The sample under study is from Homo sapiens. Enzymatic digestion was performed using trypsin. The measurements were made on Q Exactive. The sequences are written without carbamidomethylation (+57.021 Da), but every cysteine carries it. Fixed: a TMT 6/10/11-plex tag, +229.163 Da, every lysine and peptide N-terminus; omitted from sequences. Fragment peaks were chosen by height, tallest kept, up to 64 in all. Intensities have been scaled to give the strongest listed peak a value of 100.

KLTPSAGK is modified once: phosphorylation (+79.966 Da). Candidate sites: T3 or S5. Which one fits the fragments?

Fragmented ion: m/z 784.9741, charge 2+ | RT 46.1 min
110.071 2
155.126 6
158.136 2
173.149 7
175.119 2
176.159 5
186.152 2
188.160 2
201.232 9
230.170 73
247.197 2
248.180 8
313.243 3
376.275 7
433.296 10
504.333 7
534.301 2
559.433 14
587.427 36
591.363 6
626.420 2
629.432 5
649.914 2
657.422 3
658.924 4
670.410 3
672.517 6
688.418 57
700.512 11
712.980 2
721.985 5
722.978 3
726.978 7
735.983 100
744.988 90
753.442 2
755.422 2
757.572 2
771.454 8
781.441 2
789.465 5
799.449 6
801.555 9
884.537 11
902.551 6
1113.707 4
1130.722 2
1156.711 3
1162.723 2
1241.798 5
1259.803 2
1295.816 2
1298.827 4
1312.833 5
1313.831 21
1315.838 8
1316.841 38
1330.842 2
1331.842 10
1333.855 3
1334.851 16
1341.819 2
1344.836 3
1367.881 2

The residue carrying it is T3: KLT[Phospho]PSAGK. Judged by y4 at 591.363 and y5 at 688.418, the fit is to T3 and not to S5.

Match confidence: 99%
Peak identities:
| m/z | ion |
|---|---|
| 376.275 | y1 |
| 433.296 | y2 |
| 504.333 | y3 |
| 591.363 | y4 |
| 688.418 | y5 |
| 587.427 | b1 |
| 700.512 | b2 |
| 670.410 | y5-H2O |
| 771.454 | y6-H3PO4 |
| 884.537 | y7-H3PO4 |
| 559.433 | a1 |
| 672.517 | a2 |
| 735.983 | p-H3PO4++ |
| 230.170 | cleaved tag |